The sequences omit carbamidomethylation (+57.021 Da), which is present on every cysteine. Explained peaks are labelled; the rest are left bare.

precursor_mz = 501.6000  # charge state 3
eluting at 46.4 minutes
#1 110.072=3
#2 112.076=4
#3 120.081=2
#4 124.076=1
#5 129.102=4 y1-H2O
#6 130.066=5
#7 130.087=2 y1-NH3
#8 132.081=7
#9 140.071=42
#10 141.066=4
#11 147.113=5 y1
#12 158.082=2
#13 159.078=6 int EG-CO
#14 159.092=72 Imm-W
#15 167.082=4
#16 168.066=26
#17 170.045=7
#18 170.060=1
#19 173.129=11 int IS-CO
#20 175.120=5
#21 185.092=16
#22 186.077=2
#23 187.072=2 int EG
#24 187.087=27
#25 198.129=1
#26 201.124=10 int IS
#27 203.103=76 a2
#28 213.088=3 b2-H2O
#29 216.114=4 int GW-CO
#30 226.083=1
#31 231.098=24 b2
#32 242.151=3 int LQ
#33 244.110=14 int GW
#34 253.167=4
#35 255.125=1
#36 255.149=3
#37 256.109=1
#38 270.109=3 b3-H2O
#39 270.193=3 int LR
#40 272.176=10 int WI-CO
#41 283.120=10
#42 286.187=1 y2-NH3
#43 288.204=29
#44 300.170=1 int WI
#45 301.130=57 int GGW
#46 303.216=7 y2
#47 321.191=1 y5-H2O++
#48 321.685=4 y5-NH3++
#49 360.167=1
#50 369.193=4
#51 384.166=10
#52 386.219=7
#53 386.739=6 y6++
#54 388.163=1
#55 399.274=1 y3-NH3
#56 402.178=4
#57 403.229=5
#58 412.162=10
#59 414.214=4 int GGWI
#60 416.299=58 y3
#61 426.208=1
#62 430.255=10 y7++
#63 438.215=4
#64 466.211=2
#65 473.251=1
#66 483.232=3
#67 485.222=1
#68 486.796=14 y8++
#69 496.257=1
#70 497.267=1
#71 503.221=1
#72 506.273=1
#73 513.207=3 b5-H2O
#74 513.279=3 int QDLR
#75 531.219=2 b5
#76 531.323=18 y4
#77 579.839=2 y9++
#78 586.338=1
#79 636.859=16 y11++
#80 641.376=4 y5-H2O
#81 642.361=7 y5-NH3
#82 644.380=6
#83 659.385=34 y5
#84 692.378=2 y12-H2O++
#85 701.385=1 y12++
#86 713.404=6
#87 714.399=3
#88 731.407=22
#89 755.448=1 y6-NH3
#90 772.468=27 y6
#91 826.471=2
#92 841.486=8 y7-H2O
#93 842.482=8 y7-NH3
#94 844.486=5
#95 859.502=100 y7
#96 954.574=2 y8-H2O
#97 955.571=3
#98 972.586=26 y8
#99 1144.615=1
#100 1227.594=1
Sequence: TEGGWISLQDLRK
Estimated confidence: 90%
Monoisotopic mass: 1501.7889 Da
Taxon: Homo sapiens
Observed mass: 1501.778 Da
Order not shown by the fragments: none

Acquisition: The analysed material came from Homo sapiens. Peptides were generated by digestion with trypsin. The peptide ions were fragmented by HCD.